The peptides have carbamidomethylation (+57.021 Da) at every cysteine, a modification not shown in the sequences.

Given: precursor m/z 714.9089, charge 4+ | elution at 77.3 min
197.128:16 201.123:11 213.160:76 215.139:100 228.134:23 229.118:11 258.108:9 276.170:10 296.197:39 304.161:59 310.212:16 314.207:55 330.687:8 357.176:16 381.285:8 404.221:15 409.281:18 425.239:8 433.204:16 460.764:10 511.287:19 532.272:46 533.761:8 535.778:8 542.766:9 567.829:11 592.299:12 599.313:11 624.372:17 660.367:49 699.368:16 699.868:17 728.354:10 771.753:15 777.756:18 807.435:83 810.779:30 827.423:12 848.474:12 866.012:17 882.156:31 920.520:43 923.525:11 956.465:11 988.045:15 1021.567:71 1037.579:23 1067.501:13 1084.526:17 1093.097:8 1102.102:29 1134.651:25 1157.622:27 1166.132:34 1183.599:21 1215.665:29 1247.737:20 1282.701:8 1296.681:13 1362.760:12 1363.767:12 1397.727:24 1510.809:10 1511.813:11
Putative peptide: VITLVQEVEDRLVDILTLFKVEER
Estimated probability: 0.99
Could also be: n/a
Molecular formula: C129H218N32O40; Theoretical neutral mass: 2855.6008 Da; Explained intensity: 82%; Cleavages seen: 20 of 23; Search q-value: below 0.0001; Protein: Protein phosphatase CheZ (cheZ, B6EJB8); Residues: 173-196; Species: Aliivibrio salmonicida; Neutral mass: 2855.606 Da; Order taken from the database: V1-I2, L12-V13, E23-R24
Assignments:
y2+ +ER	304.161
y3+ +E	433.204
y4+ +V	532.272
y5+ +K	660.367
y5++	330.687
y6+ +F	807.435
y6++	404.221
y7+ +L	920.520
y7++	460.764
y8+ +T	1021.567
y8++	511.287
y9+ +L	1134.651
y9++	567.829
y10+ +I	1247.737
y10++	624.372
y11+ +D	1362.760
y14++ +RLV	866.012
y15++ +D	923.525
y16++ +E	988.045
y17++ +V	1037.579
y18++ +E	1102.102
y19++ +Q	1166.132
y19+++	777.756
y20++ +V	1215.665
y20+++	810.779
y21+++ +L	848.474
y22+++ +T	882.156
b2+ +VI	213.160
b3+ +T	314.207
b11+	1282.701
y18-H2O++	1093.097
y19-NH3++	1157.622
b3-H2O+	296.197
b4-H2O+	409.281
internal IT-H2O	197.128
internal EV-CO	201.123
internal IT	215.139
internal VQ	228.134
internal EV	229.118
internal QE	258.108
internal FK	276.170
internal VQE	357.176
y11+ isotope	1363.767

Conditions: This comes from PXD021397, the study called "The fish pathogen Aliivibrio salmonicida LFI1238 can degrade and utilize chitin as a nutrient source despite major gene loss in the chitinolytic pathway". Species of origin: Aliivibrio salmonicida LFI1238. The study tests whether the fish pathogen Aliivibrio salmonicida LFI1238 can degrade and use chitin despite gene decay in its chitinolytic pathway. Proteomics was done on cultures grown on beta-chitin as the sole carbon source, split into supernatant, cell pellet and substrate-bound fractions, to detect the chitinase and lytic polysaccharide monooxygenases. Conditions of this sample: strain: LFI1238; medium: minimal medium with 1% beta-chitin as sole carbon source; time: mid-exponential phase. Digestion was done with trypsin. Fragmentation was carried out by HCD, with Q Exactive as the instrument.